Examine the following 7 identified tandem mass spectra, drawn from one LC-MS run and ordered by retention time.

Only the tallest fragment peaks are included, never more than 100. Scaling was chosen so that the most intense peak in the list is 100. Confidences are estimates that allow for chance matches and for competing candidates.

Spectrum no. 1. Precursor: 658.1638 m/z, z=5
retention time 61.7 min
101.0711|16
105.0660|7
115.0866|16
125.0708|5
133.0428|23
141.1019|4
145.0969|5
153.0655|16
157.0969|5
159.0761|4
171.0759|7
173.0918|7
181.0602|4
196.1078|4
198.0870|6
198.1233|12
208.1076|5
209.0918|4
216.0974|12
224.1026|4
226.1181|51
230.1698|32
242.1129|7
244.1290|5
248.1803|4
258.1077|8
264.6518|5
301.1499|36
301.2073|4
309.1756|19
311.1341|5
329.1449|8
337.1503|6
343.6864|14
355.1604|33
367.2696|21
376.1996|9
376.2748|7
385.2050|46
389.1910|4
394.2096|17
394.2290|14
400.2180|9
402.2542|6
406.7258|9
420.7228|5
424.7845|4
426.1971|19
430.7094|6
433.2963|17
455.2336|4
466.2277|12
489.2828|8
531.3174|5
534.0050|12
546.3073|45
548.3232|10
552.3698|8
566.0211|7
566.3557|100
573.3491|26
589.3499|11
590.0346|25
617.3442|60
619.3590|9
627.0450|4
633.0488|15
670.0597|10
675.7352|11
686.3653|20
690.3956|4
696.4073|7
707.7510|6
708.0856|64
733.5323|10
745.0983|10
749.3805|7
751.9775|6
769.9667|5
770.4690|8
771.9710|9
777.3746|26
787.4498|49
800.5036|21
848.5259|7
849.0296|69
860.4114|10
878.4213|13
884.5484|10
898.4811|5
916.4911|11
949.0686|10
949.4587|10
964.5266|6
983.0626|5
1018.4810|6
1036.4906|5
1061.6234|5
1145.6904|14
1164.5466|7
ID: [+229.1629]-ATSGAC[+57.0215]TASQPQEAPPK[+229.1629]PAEDK[+229.1629]K[+229.1629] via the M+1 peak, 0.99
Peaks accounted for: 376.2748 [y1], 733.5323 [y2], 367.2696 [y2^2], 424.7845 [y3^2], 1145.6904 [y6], 573.3491 [y6^2], 751.9775 [y7^2], 800.5036 [y8^2], 534.0050 [y8^3], 849.0296 [y9^2], 566.3557 [y9^3], 884.5484 [y10^2], 590.0346 [y10^3], 949.0686 [y11^2], 633.0488 [y11^3], 675.7352 [y12^3], 1061.6234 [y13^2], 708.0856 [y13^3], 301.2073 [b1], 402.2542 [b2], 489.2828 [b3], 546.3073 [b4], 617.3442 [b5], 777.3746 [b6], 878.4213 [b7], 949.4587 [b8], 1036.4906 [b9], 1164.5466 [b10], 860.4114 [b7-H2O], 1018.4810 [b9-H2O], 589.3499 [a5], 749.3805 [a6], 145.0969 [TA-CO internal], 159.0761 [AS internal], 173.0918 [TA internal], 198.0870 [SQ-H2O internal], 198.1233 [QP-CO internal], 216.0974 [SQ internal], 226.1181 [QP internal], 258.1077 [QE internal], 311.1341 [QEA-H2O internal], 329.1449 [QEA internal], 337.1503 [PQE-H2O internal], 355.1604 [PQE internal], 426.1971 [PQEA internal], 552.3698 [PPK[+229.1629] internal], 101.0711 [imm(Q)], 133.0428 [imm(C(cam))], 230.1698 [tag ion]

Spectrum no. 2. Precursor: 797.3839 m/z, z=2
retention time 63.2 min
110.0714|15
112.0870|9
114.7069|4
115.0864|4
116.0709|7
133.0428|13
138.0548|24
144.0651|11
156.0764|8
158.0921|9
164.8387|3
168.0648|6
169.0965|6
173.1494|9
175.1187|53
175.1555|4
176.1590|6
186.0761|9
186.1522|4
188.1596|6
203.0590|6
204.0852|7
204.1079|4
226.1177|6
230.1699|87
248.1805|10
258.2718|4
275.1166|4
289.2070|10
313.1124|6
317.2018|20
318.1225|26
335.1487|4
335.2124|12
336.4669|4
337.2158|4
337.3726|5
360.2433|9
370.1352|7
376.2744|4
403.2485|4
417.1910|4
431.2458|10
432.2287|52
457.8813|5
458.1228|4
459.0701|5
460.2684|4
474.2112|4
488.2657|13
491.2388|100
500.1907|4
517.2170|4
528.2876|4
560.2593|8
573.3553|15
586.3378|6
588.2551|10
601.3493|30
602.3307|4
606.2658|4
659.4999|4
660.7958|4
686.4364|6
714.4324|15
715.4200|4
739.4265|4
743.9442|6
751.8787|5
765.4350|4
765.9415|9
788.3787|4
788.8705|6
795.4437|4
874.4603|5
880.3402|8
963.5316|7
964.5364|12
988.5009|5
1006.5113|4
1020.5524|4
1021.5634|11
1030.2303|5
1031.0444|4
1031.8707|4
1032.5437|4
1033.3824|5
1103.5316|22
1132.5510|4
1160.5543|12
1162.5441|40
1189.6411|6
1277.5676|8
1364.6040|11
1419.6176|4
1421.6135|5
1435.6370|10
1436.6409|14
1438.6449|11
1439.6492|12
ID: [+229.1629]-SNGLIC[+57.0215]GGN[+0.9840]GVC[+57.0215]R, 0.99
Peaks accounted for: 175.1187 [y1], 335.1487 [y2], 491.2388 [y4], 606.2658 [y5], 880.3402 [y8], 1277.5676 [y12], 317.2018 [b1], 431.2458 [b2], 488.2657 [b3], 601.3493 [b4], 714.4324 [b5], 874.4603 [b6], 988.5009 [b8], 1103.5316 [b9], 1160.5543 [b10], 158.0921 [y1-NH3], 318.1225 [y2-NH3], 417.1910 [y3-NH3], 474.2112 [y4-NH3], 289.2070 [a1], 403.2485 [a2], 460.2684 [a3], 573.3553 [a4], 686.4364 [a5], 788.3787 [precursor-H2O^2], 788.8705 [precursor-NH3^2], 112.0870 [imm(R-NH3)], 133.0428 [imm(C(cam))], 230.1699 [tag ion]

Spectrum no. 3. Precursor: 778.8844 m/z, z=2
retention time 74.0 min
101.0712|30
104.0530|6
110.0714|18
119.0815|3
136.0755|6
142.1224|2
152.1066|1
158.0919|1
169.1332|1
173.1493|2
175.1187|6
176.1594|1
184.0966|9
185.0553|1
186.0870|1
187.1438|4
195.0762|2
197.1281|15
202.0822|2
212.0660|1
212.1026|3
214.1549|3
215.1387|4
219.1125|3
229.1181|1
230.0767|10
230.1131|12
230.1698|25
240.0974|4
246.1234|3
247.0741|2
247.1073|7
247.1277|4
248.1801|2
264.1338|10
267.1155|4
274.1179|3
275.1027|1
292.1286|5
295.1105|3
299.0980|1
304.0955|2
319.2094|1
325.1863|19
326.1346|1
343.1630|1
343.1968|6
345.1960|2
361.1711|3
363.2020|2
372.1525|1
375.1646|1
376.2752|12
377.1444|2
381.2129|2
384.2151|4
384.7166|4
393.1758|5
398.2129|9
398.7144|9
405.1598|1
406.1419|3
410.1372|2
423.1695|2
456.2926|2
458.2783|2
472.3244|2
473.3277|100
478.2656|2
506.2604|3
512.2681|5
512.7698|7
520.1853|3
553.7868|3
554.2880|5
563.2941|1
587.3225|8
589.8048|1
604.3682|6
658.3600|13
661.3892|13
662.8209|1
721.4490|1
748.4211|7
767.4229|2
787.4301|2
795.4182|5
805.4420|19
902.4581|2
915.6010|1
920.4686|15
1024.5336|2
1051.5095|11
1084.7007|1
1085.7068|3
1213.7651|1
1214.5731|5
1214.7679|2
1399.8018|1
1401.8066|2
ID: LTQYMDGSGMPK[+229.1629], 0.99
Peaks accounted for: 376.2752 [y1], 473.3277 [y2], 604.3682 [y3], 661.3892 [y4], 748.4211 [y5], 805.4420 [y6], 920.4686 [y7], 1051.5095 [y8], 1214.5731 [y9], 215.1387 [b2], 343.1968 [b3], 506.2604 [b4], 787.4301 [y6-H2O], 902.4581 [y7-H2O], 197.1281 [b2-H2O], 325.1863 [b3-H2O], 187.1438 [a2], 478.2656 [a4], 202.0822 [GSG internal], 212.1026 [TQ-H2O internal], 230.1131 [TQ internal], 247.0741 [MD internal], 264.1338 [QY-CO internal], 267.1155 [YM-CO internal], 292.1286 [QY internal], 295.1105 [YM internal], 304.0955 [MDG internal], 375.1646 [TQY-H2O internal], 393.1758 [TQY internal], 410.1372 [YMD internal], 423.1695 [QYM internal], 101.0712 [imm(Q)], 104.0530 [imm(M)], 136.0755 [imm(Y)], 230.1698 [tag ion]

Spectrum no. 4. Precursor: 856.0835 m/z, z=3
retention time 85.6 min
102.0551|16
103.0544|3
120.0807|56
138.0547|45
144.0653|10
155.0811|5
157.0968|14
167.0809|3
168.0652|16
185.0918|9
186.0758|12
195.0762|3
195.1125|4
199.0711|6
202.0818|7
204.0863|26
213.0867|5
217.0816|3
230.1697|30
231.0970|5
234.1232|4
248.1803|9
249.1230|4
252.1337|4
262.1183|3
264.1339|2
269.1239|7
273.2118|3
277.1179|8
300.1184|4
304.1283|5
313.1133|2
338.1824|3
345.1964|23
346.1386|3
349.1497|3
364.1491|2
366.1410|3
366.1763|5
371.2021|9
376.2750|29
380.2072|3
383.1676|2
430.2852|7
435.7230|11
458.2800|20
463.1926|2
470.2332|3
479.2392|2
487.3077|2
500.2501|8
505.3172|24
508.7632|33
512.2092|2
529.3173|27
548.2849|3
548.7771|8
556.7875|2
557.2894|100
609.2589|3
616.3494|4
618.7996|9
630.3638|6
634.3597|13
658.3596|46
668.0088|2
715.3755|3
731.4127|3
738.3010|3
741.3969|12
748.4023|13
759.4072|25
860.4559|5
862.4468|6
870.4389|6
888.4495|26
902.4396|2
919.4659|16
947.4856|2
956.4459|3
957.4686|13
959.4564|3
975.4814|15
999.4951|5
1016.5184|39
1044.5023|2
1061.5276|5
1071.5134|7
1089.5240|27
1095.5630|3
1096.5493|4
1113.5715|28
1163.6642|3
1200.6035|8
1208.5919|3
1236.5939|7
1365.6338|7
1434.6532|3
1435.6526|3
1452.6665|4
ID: [+229.1629]-DIAETESNFESPPGNNEEK[+229.1629] via the M+1 peak, 0.99
Peaks accounted for: 376.2750 [y1], 505.3172 [y2], 634.3597 [y3], 748.4023 [y4], 862.4468 [y5], 919.4659 [y6], 1016.5184 [y7], 508.7632 [y7^2], 1113.5715 [y8], 557.2894 [y8^2], 1200.6035 [y9], 345.1964 [b1], 458.2800 [b2], 529.3173 [b3], 658.3596 [b4], 759.4072 [b5], 888.4495 [b6], 975.4814 [b7], 1089.5240 [b8], 1236.5939 [b9], 1365.6338 [b10], 1452.6665 [b11], 487.3077 [y2-H2O], 616.3494 [y3-H2O], 902.4396 [y6-NH3], 999.4951 [y7-NH3], 500.2501 [y7-NH3^2], 1095.5630 [y8-H2O], 1096.5493 [y8-NH3], 548.2849 [y8-H2O^2], 548.7771 [y8-NH3^2], 741.3969 [b5-H2O], 870.4389 [b6-H2O], 957.4686 [b7-H2O], 1071.5134 [b8-H2O], 1434.6532 [b11-H2O], 1435.6526 [b11-NH3], 430.2852 [a2], 630.3638 [a4], 731.4127 [a5], 860.4559 [a6], 947.4856 [a7], 1061.5276 [a8], 1208.5919 [a9], 155.0811 [PG internal], 157.0968 [SP-CO internal], 167.0809 [SP-H2O internal], 185.0918 [SP internal], 195.1125 [PP internal], 199.0711 [ES-H2O internal], 202.0818 [SN internal], 213.0867 [ET-H2O internal], 217.0816 [ES internal], 231.0970 [ET internal], 234.1232 [NF-CO internal], 249.1230 [FE-CO internal], 252.1337 [PPG internal], 262.1183 [NF internal], 269.1239 [PGN internal], 277.1179 [FE internal], 346.1386 [FES-H2O internal], 349.1497 [SNF internal], 364.1491 [FES internal], 366.1763 [PPGN internal], 383.1676 [PGNN internal], 512.2092 [PGNNE internal], 609.2589 [PPGNNE internal], 102.0551 [imm(E)], 120.0807 [imm(F)], 230.1697 [tag ion]

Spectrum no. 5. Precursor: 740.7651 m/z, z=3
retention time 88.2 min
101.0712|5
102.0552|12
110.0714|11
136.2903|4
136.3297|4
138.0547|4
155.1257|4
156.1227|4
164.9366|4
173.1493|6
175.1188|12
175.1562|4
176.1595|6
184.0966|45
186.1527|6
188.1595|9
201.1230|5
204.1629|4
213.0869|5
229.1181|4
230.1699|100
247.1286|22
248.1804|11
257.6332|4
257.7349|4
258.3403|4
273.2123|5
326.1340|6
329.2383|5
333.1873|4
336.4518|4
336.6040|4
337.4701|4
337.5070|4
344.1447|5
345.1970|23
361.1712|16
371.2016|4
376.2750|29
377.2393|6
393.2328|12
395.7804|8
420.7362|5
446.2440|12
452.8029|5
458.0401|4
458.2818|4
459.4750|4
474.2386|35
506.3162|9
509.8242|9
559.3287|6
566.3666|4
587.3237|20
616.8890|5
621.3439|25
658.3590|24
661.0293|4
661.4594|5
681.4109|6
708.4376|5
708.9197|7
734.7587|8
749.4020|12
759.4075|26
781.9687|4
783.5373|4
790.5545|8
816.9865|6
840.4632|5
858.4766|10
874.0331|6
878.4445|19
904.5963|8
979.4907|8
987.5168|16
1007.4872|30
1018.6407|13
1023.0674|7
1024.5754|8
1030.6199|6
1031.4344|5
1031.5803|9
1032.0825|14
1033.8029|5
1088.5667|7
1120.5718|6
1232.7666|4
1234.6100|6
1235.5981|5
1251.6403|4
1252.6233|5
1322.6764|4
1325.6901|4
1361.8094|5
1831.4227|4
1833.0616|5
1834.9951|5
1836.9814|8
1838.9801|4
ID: [+229.1629]-DELASLK[+229.1629]EQLEEK[+229.1629] via the M+1 peak, 0.90; [+229.1629]-DELASLEK[+229.1629]QLEEK[+229.1629] via the M+1 peak, 0.05
Two adjacent residues could be the other way round.
Peaks accounted for (first sequence): 376.2750 [y1], 1361.8094 [y7], 681.4109 [y7^2], 816.9865 [y10^2], 345.1970 [b1], 474.2386 [b2], 587.3237 [b3], 658.3590 [b4], 858.4766 [b6], 987.5168 [y6-NH3], 840.4632 [b6-H2O], 446.2440 [a2], 559.3287 [a3], 734.7587 [precursor-NH3^3], 101.0712 [imm(Q)], 102.0552 [imm(E)], 230.1699 [tag ion]

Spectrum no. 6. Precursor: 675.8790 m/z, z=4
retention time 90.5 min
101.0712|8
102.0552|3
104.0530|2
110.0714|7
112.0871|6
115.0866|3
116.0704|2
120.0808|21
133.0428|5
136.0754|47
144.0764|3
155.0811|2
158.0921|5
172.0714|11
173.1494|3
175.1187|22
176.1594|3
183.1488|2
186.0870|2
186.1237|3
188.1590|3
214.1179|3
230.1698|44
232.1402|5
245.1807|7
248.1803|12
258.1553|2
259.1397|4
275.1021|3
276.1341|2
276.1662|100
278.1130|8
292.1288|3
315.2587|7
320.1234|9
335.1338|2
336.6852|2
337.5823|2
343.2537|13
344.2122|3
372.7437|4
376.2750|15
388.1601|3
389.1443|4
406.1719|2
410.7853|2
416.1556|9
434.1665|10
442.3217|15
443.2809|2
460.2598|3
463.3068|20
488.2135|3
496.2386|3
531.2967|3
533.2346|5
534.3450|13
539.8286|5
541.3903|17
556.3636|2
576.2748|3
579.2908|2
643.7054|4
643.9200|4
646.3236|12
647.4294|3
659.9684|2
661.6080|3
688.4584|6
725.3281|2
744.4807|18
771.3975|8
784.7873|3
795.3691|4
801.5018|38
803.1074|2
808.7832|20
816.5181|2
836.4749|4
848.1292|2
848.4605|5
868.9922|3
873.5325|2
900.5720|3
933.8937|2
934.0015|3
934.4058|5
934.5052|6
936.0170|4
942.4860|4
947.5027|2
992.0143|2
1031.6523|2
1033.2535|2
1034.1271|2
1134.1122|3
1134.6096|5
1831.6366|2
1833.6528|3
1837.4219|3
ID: [+229.1629]-LVVFQGNAGNK[+229.1629]GERPPVSDTR via the M+1 peak, 0.85
Peaks accounted for: 175.1187 [y1], 276.1662 [y2], 771.3975 [y7], 343.2537 [b1], 442.3217 [b2], 541.3903 [b3], 688.4584 [b4], 816.5181 [b5], 873.5325 [b6], 643.7054 [b14^3], 808.7832 [b19^3], 158.0921 [y1-NH3], 258.1553 [y2-H2O], 259.1397 [y2-NH3], 315.2587 [a1], 496.2386 [PPVSD internal], 101.0712 [imm(Q)], 102.0552 [imm(E)], 112.0871 [imm(R-NH3)], 120.0808 [imm(F)], 230.1698 [tag ion]

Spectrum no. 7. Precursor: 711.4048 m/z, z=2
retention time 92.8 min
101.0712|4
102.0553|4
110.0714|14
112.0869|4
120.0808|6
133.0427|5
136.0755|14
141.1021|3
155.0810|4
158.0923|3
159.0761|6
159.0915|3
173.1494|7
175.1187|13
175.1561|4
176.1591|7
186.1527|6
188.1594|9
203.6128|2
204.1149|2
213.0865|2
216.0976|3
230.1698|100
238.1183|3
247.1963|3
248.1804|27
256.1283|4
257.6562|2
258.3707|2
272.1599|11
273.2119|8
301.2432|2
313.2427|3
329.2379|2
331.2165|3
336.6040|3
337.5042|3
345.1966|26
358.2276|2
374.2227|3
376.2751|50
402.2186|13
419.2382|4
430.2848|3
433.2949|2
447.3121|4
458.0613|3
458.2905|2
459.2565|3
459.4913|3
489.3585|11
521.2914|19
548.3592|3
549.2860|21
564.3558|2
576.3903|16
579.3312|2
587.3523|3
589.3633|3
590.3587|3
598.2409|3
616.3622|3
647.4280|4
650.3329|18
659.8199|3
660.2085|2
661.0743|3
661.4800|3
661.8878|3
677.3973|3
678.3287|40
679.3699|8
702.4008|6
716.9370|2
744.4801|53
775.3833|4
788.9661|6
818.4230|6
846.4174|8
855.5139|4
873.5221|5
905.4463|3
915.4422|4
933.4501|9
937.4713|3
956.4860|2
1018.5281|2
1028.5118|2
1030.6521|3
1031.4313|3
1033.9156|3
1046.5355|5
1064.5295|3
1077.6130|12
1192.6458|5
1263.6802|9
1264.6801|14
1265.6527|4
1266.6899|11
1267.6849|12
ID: [+229.1629]-N[+0.9840]GFEPASLK[+229.1629], 0.99
Peaks accounted for: 376.2751 [y1], 489.3585 [y2], 576.3903 [y3], 647.4280 [y4], 744.4801 [y5], 873.5221 [y6], 1077.6130 [y8], 345.1966 [b1], 402.2186 [b2], 549.2860 [b3], 678.3287 [b4], 775.3833 [b5], 846.4174 [b6], 933.4501 [b7], 1046.5355 [b8], 855.5139 [y6-H2O], 915.4422 [b7-H2O], 374.2227 [a2], 521.2914 [a3], 650.3329 [a4], 818.4230 [a6], 702.4008 [precursor-H2O^2], 159.0761 [AS internal], 238.1183 [PAS-H2O internal], 256.1283 [PAS internal], 272.1599 [ASL internal], 102.0553 [imm(E)], 120.0808 [imm(F)], 230.1698 [tag ion]

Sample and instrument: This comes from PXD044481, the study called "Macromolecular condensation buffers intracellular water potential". The sample was taken from Mus musculus. Lysis in urea, Lys-C/trypsin digestion, TMT10plex labelling, pooled, basic pH reverse-phase fractionation into 18 fractions, nanoLC-MS/MS on Q Exactive Plus, data-dependent acquisition. Recorded for this sample: material: primary lung fibroblasts; tmt channels: control, hypoosmotic, hyperosmotic, low temperature, high temperature (duplicates) mixed in one run. Proteolysis: trypsin. Fragmentation = HCD.